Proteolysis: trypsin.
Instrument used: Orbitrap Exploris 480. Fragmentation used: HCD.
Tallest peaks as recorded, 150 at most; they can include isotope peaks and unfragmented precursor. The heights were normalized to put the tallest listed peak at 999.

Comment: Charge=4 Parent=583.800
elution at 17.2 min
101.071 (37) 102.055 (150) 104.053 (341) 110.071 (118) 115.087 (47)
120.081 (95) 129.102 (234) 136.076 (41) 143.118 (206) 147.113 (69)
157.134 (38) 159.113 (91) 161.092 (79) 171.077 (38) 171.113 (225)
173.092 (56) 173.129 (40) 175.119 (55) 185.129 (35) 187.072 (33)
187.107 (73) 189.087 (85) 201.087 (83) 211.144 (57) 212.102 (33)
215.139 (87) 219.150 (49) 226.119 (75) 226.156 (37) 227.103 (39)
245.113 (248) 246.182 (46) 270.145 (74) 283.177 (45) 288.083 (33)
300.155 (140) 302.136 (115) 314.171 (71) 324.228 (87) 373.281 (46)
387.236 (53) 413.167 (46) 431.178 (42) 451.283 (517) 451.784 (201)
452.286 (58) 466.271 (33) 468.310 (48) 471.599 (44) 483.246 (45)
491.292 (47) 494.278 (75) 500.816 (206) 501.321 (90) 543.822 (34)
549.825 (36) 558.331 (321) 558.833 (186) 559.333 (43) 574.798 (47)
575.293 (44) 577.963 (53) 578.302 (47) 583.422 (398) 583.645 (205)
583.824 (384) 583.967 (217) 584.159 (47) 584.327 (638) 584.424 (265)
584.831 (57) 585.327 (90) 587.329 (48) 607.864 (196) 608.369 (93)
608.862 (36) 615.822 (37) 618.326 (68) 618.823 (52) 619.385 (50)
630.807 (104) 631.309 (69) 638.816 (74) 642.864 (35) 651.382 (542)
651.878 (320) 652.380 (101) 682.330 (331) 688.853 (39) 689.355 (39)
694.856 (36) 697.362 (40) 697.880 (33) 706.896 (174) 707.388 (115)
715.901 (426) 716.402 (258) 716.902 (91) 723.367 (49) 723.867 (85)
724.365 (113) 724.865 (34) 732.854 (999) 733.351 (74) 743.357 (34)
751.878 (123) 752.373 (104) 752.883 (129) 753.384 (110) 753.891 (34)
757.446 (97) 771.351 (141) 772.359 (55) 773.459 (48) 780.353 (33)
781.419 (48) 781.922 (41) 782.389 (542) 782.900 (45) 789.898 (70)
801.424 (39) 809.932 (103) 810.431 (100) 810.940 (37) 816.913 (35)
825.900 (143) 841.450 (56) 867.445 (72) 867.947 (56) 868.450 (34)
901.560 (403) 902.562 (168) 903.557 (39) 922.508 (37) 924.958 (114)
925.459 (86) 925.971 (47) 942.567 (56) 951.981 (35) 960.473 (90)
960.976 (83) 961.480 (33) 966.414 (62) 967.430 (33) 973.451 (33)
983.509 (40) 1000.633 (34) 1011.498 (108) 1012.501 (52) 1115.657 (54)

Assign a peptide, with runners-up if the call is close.
1) VAELADDGMESVDVPGKKTSRK | 99%

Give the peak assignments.
imm E at 102.055, imm M at 104.053, y1-H2O at 129.102, a2 at 143.118, y1 at 147.113, int. LA-CO at 157.134, int. SV-CO at 159.113, int. TS-CO at 161.092, int. TS-H2O at 171.077, b2 at 171.113, int. AE-CO at 173.092, int. LA at 185.129, int. AD at 187.072, int. SV at 187.107, int. TS at 189.087, int. AE at 201.087, int. PGK at 283.177, int. DDG at 288.083, b3 at 300.155, int. SVD at 302.136, int. AEL at 314.171, int. ESVD at 431.178, y8 2+ at 451.283, y8 2+ isotope at 451.784, y8 2+ 2nd isotope at 452.286, b5-H2O at 466.271, y4 at 491.292, y9 2+ at 500.816, y9 2+ isotope at 501.321, y10 2+ at 558.331, y10 2+ isotope at 558.833, y10 2+ 2nd isotope at 559.333, y11 2+ at 607.864, y11 2+ isotope at 608.369, y5 at 619.385, y12-NH3 2+ at 642.864, y12 2+ at 651.382, y12 2+ isotope at 651.878, y12 2+ 2nd isotope at 652.380, y13-H2O 2+ at 706.896, y13-NH3 2+ at 707.388, y13 2+ at 715.901, y13 2+ isotope at 716.402, y13 2+ 2nd isotope at 716.902, a8 at 743.357, b8 at 771.351, b8 isotope at 772.359, y14 2+ at 781.419, y14 2+ isotope at 781.922, y15-NH3 2+ at 801.424, y15 2+ at 809.932, y15 2+ isotope at 810.431, y15 2+ 2nd isotope at 810.940, y16 2+ at 867.445, y16 2+ isotope at 867.947, y16 2+ 2nd isotope at 868.450, y8 at 901.560, y8 isotope at 902.562, y8 2nd isotope at 903.557, y17 2+ at 924.958, y17 2+ isotope at 925.459, y18 2+ at 960.473, y18 2+ isotope at 960.976, y18 2+ 2nd isotope at 961.480, y9 at 1000.633, y10 at 1115.657